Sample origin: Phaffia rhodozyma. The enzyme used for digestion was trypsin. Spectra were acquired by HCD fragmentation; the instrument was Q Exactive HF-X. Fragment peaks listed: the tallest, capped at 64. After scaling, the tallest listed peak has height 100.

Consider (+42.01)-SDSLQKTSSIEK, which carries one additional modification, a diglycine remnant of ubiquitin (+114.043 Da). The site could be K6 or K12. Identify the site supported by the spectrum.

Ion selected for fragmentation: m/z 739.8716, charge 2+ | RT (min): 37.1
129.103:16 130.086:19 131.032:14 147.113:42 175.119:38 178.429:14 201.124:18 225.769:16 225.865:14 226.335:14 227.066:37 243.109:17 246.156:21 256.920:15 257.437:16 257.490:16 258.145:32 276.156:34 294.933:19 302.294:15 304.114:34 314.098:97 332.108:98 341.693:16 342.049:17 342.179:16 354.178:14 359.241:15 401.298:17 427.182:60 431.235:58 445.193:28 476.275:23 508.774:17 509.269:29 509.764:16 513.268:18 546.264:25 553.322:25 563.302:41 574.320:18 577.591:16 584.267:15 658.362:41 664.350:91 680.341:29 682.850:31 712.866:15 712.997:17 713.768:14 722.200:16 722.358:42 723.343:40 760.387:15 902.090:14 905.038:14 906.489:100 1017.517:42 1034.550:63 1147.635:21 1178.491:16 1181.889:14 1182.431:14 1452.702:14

The assignment to K6 agrees with y1 at 147.113, y5 at 563.302 and y6 at 664.350, while the assignment to K12 does not. The modified residue is K6: (+42.01)-SDSLQK(+114.04)TSSIEK.

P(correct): 99%
Fragment matches:
ion	m/z
y1-H2O	129.103
y1-NH3	130.086
y1	147.113
internal-SL	201.124
b2-H2O	227.066
y2-H2O	258.145
y2	276.156
a3	304.114
b3-H2O	314.098
b3	332.108
b4-H2O	427.182
b4	445.193
y4	476.275
y8-H2O(2+)	508.774
y8-NH3(2+)	509.269
y5	563.302
y9(2+)	574.320
y6	664.350
y7	906.489
y8-NH3	1017.517
y8	1034.550
y9	1147.635